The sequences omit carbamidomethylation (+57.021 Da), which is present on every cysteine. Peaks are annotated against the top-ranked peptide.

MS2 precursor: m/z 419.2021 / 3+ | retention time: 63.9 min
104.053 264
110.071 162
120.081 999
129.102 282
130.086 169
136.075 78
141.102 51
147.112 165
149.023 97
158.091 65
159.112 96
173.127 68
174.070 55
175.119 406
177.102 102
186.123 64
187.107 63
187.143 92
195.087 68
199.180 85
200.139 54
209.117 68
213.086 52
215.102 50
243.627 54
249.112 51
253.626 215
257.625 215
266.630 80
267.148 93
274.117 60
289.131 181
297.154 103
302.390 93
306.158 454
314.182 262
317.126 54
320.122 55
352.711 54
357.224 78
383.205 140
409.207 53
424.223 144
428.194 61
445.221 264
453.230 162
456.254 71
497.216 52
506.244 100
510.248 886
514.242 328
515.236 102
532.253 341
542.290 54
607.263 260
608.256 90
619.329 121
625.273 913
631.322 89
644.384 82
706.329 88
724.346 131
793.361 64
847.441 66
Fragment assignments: y1 at 175.12; y2 at 306.16; y3 at 453.23; y4 at 510.25; y5 at 625.27; y6 at 724.35; b2 at 186.12; b3 at 314.18; b4 at 445.22; b5 at 532.25; b5(2+) at 266.63; b6 at 631.32; y1-NH3 at 158.09; y2-NH3 at 289.13; y5-H2O at 607.26; y6-H2O at 706.33; y7-H2O at 793.36; b3-NH3 at 297.15; b4-NH3 at 428.19; b5-H2O at 514.24; b5-H2O(2+) at 257.63; int(SV-CO) at 159.11; int(SV) at 187.11; int(VD) at 215.10; int(GQM) at 317.13; int(DGF) at 320.12; immonium M at 104.05; immonium F at 120.08; b5-H2O isotope at 515.24
Candidate sequences:
  KGQMSVDGFMR - confident
Chemical formula: C52H86N16O16S2; Calculated monoisotopic mass: 1254.5849 Da; Precursor error: -0.4 ppm; Intensity explained: 68%; Cleavages seen: 9 of 10; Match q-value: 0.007; Observed mass: 1254.584 Da

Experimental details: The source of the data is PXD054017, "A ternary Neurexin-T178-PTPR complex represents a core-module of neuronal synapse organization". Organisms in this study: Mus musculus and Rattus norvegicus. enzyme=trypsin. MS2 fragmentation method: HCD.